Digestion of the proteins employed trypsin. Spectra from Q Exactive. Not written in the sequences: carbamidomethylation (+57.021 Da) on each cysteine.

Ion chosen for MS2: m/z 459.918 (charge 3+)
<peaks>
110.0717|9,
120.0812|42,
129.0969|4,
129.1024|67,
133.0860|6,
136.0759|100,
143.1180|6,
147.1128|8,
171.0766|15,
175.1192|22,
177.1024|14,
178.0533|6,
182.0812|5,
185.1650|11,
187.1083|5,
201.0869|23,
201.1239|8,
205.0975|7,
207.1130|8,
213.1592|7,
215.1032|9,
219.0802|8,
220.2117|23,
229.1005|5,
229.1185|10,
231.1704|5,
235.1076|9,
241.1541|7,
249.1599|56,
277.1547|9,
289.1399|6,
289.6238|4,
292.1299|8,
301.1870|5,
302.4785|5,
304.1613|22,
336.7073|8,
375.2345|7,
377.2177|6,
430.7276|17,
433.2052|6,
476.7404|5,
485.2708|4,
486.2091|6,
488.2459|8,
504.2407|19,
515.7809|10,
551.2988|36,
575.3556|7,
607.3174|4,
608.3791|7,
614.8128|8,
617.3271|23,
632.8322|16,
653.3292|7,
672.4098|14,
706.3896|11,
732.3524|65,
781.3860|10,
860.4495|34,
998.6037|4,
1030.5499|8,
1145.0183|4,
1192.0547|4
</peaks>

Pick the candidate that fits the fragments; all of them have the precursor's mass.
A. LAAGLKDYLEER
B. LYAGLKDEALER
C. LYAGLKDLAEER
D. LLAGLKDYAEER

LYAGLKDLAEER, candidate C. Compare the matched b and y ions: 5 for A, 11 for B, 13 for C and 5 for D.

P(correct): 99%
Fragment assignments: 136.0759 [immonium Y] | 175.1192 [y1] | 201.0869 [internal AE] | 201.1239 [internal DL-CO] | 207.1130 [internal YA-CO] | 229.1185 [internal DL] | 235.1076 [internal YA] | 249.1599 [a2] | 277.1547 [b2] | 292.1299 [internal YAG] | 304.1613 [y2] | 430.7276 [y7++] | 433.2052 [y3] | 504.2407 [y4] | 515.7809 [y9++] | 551.2988 [y10++] | 617.3271 [y5] | 632.8322 [y11++] | 732.3524 [y6] | 860.4495 [y7] | 1030.5499 [y9]